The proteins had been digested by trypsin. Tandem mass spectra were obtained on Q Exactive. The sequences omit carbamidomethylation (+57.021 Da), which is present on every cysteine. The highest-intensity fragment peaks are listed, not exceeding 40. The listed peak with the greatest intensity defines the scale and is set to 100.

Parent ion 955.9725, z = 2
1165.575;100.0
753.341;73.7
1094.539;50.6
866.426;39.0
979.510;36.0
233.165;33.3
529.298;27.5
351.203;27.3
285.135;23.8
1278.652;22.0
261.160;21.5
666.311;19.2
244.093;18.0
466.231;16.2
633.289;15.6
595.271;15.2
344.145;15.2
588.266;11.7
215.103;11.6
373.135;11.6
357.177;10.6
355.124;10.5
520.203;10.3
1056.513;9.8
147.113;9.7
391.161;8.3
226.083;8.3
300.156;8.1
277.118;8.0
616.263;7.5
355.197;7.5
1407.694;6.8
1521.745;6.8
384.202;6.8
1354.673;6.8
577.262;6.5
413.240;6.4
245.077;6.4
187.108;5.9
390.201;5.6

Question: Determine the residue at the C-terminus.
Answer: K, that is, lysine.

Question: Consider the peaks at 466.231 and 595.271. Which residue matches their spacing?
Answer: Spacing 129.040 -> glutamate (E), residue mass 129.043.

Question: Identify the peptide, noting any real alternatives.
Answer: LFENEIADLISAEN[+0.9840]GFK, probability 99%

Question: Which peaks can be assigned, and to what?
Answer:
mz,ion
147.113,y1
351.203,y3
466.231,y4
595.271,y5
666.311,y6
753.341,y7
866.426,y8
979.510,y9
1094.539,y10
1165.575,y11
1278.652,y12
1407.694,y13
1521.745,y14
261.160,b2
390.201,b3
633.289,b5
577.262,y5-H2O
616.263,b5-NH3
233.165,a2
226.083,EN-H2O internal
244.093,EN internal
245.077,EN[+0.9840] internal
277.118,FE internal
300.156,IAD internal
355.124,ENE-H2O internal
357.177,NEI internal
373.135,ENE internal
391.161,FEN internal
413.240,IADL internal
520.203,FENE internal

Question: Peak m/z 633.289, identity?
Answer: Ion: b5. m/z: 633.289. Corresponds to the first 5 residues (LFENE), charge 1+.